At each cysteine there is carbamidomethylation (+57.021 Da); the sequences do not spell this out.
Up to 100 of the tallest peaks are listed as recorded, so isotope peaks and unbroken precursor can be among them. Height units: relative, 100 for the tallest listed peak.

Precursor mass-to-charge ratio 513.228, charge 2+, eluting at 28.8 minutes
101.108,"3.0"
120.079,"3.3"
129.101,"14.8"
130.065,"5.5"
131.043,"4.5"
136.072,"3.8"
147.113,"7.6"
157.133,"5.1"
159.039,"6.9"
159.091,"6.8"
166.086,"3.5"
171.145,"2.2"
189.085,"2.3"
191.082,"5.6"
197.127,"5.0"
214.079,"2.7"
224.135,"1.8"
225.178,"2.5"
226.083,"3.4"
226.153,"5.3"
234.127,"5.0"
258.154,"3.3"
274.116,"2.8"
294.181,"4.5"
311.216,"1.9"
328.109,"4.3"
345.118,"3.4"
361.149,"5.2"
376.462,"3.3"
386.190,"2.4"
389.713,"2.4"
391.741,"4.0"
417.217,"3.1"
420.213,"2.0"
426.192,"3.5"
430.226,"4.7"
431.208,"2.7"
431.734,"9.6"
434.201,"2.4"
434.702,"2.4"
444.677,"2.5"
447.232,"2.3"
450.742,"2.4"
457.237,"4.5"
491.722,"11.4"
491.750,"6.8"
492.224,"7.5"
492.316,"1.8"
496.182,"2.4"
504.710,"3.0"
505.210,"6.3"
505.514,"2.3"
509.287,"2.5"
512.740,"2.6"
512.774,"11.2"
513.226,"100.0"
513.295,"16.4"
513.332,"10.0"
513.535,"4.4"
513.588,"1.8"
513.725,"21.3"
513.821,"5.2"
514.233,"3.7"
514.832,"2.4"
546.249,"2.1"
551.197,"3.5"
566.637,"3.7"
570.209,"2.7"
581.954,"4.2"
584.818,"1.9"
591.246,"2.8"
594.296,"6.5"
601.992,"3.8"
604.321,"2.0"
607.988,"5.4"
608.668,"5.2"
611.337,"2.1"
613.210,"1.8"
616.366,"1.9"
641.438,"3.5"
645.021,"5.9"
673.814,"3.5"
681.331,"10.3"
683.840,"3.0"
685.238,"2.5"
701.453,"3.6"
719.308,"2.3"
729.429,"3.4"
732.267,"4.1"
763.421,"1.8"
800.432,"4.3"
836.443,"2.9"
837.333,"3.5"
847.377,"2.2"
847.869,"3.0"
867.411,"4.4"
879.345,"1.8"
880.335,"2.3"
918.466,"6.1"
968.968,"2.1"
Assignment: [Carbamyl]-DWSHYFK
Match probability: 85%
Competing matches: something else 15%
PTMs: carbamylation on the N-terminus
Elemental formula: C49H60N12O13
Explained intensity: 37%
Cleavages seen: 6 of 6
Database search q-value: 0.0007
Protein: Keratin, type I cytoskeletal 18 (KRT18, P05783)
Protein positions: 125-131
Protein's organism: Homo sapiens
Order not shown by the fragments: none
Fragment assignments:
147.11  y1
294.18  y2
457.24  y3
594.30  y4
681.33  y5
867.41  y6
434.20  y6++
159.04  b1
345.12  b2
732.27  b5
879.35  b6
129.10  y1-H2O
551.20  b4-H2O
131.04  a1
504.71  parent-NH3++
513.23  parent++
101.11  immonium K
120.08  immonium F
159.09  immonium W
434.70  y6++ 13C

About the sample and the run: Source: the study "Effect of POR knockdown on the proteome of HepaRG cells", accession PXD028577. Sample source (organism): Homo sapiens. The sample: strain: HepaRG; material: differentiated HepaRG cells. Digestion: trypsin. Spectra were acquired on 6550 iFunnel Q-TOF LC/MS.